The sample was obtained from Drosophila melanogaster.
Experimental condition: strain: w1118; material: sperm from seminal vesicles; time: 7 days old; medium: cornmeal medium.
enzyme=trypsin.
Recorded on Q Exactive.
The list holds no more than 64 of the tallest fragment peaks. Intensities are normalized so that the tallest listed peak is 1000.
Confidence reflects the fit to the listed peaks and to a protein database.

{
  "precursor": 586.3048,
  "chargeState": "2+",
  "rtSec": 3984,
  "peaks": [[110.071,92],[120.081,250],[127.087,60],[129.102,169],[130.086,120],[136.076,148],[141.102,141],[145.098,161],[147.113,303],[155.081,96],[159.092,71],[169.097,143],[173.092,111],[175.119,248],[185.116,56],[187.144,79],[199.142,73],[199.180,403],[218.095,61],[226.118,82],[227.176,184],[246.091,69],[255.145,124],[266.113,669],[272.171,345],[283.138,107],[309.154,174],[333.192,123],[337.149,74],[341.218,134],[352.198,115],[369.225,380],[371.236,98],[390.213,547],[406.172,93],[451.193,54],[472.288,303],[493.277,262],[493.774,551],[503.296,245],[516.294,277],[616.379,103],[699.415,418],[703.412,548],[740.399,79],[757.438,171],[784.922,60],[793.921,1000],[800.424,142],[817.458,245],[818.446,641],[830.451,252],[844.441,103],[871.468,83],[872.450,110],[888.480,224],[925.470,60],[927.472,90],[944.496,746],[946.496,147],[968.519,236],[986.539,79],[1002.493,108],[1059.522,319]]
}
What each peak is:
m/z 147.113: y1 +K
m/z 333.192: y2 +W
m/z 390.213: y3 +G
m/z 503.296: y4 +L
m/z 616.379: y5 +L
m/z 703.412: y6 +S
m/z 817.458: y7 +N
m/z 888.480: y8 +A
m/z 493.277: y9^2 +P
m/z 129.102: y1-H2O
m/z 130.086: y1-NH3
m/z 800.424: y7-NH3
m/z 871.468: y8-NH3
m/z 968.519: y9-NH3
m/z 266.113: b3-H2O
m/z 337.149: b4-H2O
m/z 451.193: b5-H2O
m/z 226.118: GPA internal
m/z 283.138: PAN internal
m/z 159.092: W immonium
Leading candidate: EGPANSLLGWK
Chance of being right: 90%
Other contenders: none in contention
PTMs: none | Calculated mass: 1170.6033 Da | Explained intensity: 32% | Backbone bonds with an ion: 9 of 10
Probably co-isolated: ATSVRPQFDGLAFPPR (3+), giving b2 173.092, y1 175.119, y2 272.171, y3 369.225, y4 516.294, b7 740.399, y7 757.438, b9 1002.493, b10 1059.522